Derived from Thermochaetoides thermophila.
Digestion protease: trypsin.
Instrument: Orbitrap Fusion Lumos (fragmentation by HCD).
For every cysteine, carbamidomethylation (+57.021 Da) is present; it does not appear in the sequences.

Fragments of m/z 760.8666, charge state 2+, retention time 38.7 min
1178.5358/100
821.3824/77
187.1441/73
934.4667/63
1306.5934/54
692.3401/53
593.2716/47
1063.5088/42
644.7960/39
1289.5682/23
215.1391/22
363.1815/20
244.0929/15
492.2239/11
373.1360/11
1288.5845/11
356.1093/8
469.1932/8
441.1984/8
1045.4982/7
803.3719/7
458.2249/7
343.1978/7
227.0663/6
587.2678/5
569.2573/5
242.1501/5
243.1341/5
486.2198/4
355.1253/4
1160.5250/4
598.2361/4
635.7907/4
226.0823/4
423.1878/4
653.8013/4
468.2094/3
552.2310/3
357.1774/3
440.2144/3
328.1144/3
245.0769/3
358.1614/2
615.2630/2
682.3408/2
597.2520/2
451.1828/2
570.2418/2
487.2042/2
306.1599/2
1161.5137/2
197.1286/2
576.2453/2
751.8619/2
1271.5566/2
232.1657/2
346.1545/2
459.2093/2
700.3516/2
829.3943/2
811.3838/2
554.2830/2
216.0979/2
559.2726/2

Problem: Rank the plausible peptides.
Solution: TLQDELEVTEGMR
P(correct): 99%
Alternatives: none in contention

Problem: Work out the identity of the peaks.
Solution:
  187.1441 a2
  197.1286 b2-H2O
  215.1391 b2
  216.0979 internal QD-CO
  227.0663 internal DE-H2O
  242.1501 internal LQ
  243.1341 internal EL
  244.0929 internal QD
  245.0769 internal DE
  306.1599 y2
  343.1978 b3
  346.1545 y3-NH3
  355.1253 internal QDE-H2O
  357.1774 internal LQD
  358.1614 internal DEL
  363.1815 y3
  373.1360 internal QDE
  440.2144 b4-H2O
  441.1984 b4-NH3
  458.2249 b4
  459.2093 internal EVTE
  486.2198 internal LQDE
  487.2042 internal DELE
  492.2239 y4
  559.2726 a5
  569.2573 b5-H2O
  570.2418 b5-NH3
  576.2453 y5-NH3
  587.2678 b5
  593.2716 y5
  644.7960 y11-H2O++
  653.8013 y11++
  682.3408 b6-H2O
  692.3401 y6
  700.3516 b6
  751.8619 precursor-H2O++
  803.3719 y7-H2O
  811.3838 b7-H2O
  821.3824 y7
  829.3943 b7
  934.4667 y8
  1045.4982 y9-H2O
  1063.5088 y9
  1160.5250 y10-H2O
  1161.5137 y10-NH3
  1178.5358 y10
  1288.5845 y11-H2O
  1289.5682 y11-NH3
  1306.5934 y11

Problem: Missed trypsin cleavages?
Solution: It has none.

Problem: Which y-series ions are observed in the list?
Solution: y2, y3, y4, y5, y6, y7, y8, y9, y10 and y11.

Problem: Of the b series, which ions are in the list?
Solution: b2, b3, b4, b5, b6 and b7.

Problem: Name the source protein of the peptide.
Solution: Mitochondrial heat shock protein 60-like protein (CTHT_0006080, G0RYB3, Chaetomium thermophilum), residues 208 to 220.